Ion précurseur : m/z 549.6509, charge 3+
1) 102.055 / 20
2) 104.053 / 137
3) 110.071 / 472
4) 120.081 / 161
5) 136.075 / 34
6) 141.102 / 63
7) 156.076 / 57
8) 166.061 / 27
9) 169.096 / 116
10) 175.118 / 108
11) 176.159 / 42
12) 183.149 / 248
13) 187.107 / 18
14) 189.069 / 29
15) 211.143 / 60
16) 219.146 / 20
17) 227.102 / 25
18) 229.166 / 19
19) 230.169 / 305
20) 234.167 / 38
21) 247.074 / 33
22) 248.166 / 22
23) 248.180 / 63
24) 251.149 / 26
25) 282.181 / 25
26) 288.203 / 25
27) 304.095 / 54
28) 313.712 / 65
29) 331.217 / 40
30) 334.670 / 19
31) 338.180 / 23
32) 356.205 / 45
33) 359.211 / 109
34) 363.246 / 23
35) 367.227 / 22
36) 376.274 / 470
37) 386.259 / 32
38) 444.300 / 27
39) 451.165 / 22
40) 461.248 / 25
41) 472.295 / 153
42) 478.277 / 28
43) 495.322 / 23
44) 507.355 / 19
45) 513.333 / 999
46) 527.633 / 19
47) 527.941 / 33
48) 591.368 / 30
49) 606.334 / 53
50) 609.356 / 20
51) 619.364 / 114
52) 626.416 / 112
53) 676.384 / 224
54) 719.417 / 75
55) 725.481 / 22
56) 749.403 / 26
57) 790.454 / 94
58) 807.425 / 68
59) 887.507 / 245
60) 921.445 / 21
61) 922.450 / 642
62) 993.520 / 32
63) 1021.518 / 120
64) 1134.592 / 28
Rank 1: (tmt)-ELFGMDVIHK(tmt)
Conf.: firm
Competing matches: none in contention
PTMs: a TMT 6/10/11-plex tag on the N-terminus and a TMT 6/10/11-plex tag on K10
Formula: C70[13C]8H125N15[15N]2O19S
Monoisotopic mass: 1645.9267 Da
Precursor error: +2.5 ppm
Bonds covered: 9 of 9
Organism: Nematostella vectensis
Order not shown by the fragments: none
Explained peaks: y1 = 376.274; y2 = 513.333; y3 = 626.416; y3 2+ = 313.712; y4 = 725.481; y4 2+ = 363.246; b1 = 359.211; b2 = 472.295; b3 = 619.364; b4 = 676.384; b5 = 807.425; b6 = 922.450; b7 = 1021.518; b8 = 1134.592; y2-H2O = 495.322; a1 = 331.217; a2 = 444.300; a3 = 591.368; a7 = 993.520; int. GM = 189.069; int. MD = 247.074; int. IH = 251.149; int. GMD = 304.095; int. FGMD = 451.165; Imm-E = 102.055; Imm-M = 104.053; Imm-H = 110.071; Imm-F = 120.081; intact tag = 230.169

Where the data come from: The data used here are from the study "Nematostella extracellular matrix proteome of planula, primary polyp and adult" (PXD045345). The biological source of the sample is Nematostella vectensis. Digestion was done with trypsin. Which instrument? Q Exactive.